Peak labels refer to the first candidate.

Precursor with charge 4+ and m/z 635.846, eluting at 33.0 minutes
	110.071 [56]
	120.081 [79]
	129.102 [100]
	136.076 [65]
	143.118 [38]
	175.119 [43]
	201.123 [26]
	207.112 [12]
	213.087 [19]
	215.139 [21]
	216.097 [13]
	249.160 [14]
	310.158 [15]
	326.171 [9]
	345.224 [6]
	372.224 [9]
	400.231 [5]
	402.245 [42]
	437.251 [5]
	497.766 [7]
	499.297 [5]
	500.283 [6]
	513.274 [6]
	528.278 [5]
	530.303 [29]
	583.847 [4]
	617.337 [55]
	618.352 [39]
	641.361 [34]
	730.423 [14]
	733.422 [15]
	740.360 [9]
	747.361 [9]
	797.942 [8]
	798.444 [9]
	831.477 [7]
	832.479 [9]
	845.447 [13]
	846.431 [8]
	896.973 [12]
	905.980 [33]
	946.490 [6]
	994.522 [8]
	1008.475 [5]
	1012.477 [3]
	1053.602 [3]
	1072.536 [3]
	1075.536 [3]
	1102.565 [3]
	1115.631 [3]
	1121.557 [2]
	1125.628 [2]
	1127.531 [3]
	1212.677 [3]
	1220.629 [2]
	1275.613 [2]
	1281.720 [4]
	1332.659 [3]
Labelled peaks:
175.12	y1 +R
345.22	y3 +VA
402.25	y4 +G
530.30	y5 +Q
617.34	y6 +S
730.42	y7 +L
845.45	y8 +D
946.49	y9 +T
1075.54	y10 +E
528.28	b4
641.36	b5 +L
1053.60	b9
583.85	b10(2+) +L
1281.72	b11 +D
733.42	b13(2+) +LA
797.94	b14(2+) +E
905.98	b16(2+) +TD
513.27	y5-NH3
896.97	b16-H2O(2+)
500.28	a4
798.44	b14(2+) 13C
Call: ERELLGKVQLDLAETDLSQGVAR (confident)
Calculated mass: 2539.3606 Da
Matched intensity: 36%
Cleavages seen: 14 of 22
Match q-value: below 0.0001
Protein's organism: Homo sapiens
Observed mass: 2539.355 Da
Order not fixed by the main ion series: E1-L4, G6-Q9, L12-A13, V21-A22

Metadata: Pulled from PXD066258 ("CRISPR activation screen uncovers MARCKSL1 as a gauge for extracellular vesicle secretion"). organism=Homo sapiens. Protease used: trypsin. Precursor fragmentation: HCD.